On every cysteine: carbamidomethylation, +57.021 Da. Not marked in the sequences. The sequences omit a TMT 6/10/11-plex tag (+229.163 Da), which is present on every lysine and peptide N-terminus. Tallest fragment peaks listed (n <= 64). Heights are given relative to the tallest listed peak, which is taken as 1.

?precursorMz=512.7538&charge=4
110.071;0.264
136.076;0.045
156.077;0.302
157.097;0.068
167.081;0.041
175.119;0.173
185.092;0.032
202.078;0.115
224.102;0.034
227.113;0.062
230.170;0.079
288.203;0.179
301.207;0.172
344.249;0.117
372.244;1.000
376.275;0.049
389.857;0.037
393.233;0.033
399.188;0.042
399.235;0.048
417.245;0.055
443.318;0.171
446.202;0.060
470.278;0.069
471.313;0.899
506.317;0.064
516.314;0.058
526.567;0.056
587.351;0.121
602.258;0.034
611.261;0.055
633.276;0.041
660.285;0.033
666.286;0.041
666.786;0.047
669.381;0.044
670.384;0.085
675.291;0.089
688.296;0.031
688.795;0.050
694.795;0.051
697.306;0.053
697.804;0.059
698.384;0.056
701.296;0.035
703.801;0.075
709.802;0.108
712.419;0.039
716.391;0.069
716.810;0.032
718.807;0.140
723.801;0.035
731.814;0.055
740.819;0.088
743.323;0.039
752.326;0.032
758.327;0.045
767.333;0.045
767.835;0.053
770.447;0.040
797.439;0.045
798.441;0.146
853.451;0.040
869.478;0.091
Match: AAVPSGASTGEHEAVELR with a calcium ion in place of two protons (+37.947 Da); the site is not settled
Conf.: 0.90
Competing matches: none
Observed mass: 2046.986 Da
Peaks accounted for: 175.119 [y1] | 288.203 [y2] | 417.245 [y3] | 516.314 [y4] | 587.351 [y5] | 716.391 [y6] | 853.451 [y7] | 633.276 [y11^2] | 446.202 [y12^3] | 697.306 [y13^2] | 740.819 [y14^2] | 526.567 [y15^3] | 301.207 [b1] | 372.244 [b2] | 471.313 [b3] | 712.419 [b6] | 399.235 [y3-H2O] | 698.384 [y6-H2O] | 660.285 [y12-NH3^2] | 688.296 [y13-H2O^2] | 688.795 [y13-NH3^2] | 731.814 [y14-H2O^2] | 344.249 [a2] | 443.318 [a3] | 157.097 [int(PS-CO)] | 167.081 [int(PS-H2O)] | 185.092 [int(PS)] | 110.071 [immonium H] | 230.170 [whole tag] | 697.804 [y13^2+i]

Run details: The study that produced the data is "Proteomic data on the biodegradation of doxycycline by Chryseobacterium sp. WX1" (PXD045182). Sample organism: Chryseobacterium sp. P567. The sample: strain: WX1; material: cells; time: 24 h; medium: doxycycline degradation medium. The proteins underwent trypsin digestion. Run on Orbitrap Exploris 480, fragmented with HCD.